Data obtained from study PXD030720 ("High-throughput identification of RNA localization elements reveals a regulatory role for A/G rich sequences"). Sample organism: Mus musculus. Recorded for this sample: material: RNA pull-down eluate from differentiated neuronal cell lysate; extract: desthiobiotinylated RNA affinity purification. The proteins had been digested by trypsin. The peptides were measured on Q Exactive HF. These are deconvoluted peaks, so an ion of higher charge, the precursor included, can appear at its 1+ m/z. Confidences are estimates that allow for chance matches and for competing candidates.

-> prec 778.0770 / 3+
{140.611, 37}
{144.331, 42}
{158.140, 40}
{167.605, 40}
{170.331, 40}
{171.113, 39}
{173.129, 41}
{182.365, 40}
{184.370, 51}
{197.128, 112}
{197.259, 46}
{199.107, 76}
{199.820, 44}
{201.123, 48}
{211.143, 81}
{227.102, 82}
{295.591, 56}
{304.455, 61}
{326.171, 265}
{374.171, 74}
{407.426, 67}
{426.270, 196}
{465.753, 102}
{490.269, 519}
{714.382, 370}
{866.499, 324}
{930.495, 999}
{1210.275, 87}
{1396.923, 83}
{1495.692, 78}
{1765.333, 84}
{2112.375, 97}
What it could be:
1) QLPEFVPLDYSIPTEIPVM[Oxidation]K	0.60
Precursor neutral mass: 2331.209 Da
Assigned peaks: 171.113 internal PT-CO | 173.129 internal SI-CO | 197.128 internal VP | 199.107 internal PT | 201.123 internal SI | 211.143 internal LP | 227.102 internal PE | 326.171 internal PLD | 374.171 internal PEF | 426.270 y4-CH4SO | 465.753 y8^2 | 490.269 y4 | 714.382 b6 | 866.499 y8-CH4SO | 930.495 y8